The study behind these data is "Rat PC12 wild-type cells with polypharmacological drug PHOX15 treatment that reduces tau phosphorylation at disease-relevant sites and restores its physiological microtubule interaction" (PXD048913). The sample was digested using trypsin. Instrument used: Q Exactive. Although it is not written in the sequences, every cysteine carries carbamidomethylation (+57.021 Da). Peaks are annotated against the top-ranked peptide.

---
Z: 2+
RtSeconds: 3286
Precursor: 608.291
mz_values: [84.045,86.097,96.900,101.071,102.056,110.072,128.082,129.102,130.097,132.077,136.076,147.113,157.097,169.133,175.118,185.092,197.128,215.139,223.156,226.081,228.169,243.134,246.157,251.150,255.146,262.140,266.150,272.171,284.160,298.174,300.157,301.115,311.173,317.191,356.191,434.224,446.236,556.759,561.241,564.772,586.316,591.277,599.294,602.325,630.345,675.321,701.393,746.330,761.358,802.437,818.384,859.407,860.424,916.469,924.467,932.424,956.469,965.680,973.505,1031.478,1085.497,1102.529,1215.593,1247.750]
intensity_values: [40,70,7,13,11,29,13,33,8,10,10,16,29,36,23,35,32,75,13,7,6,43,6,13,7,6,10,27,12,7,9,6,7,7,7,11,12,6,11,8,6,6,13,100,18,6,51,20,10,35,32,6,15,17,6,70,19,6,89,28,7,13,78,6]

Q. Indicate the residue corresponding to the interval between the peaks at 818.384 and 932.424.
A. Observed difference: 114.040. Matching residue: asparagine (N). Residue mass: 114.043.

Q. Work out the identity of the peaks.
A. imm(L/I) (86.097); y8 (932.424); imm(E-H2O) (84.045); b2 (185.092); y7 (818.384); a2 (157.097); y9 (1031.478); y2 (272.171); y1 (175.118); parent-H2O++ (599.294); b3 (284.160); y4 (561.241); imm(E) (102.056); y6 (761.358); b3-H2O (266.150); y10++ (564.772); y2-NH3 (255.146); internal PVN (311.173)

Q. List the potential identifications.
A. SPVNGSLCEPR
Probability correct: 99%
Probably co-isolated: LEGNTVGVEAAR/2 at m/z 608.32, with b2 (243.134); y2 (246.157); b3 (300.157); y3 (317.191); y4 (446.236); y6 (602.325); y7 (701.393); y8 (802.437); y10 (973.505)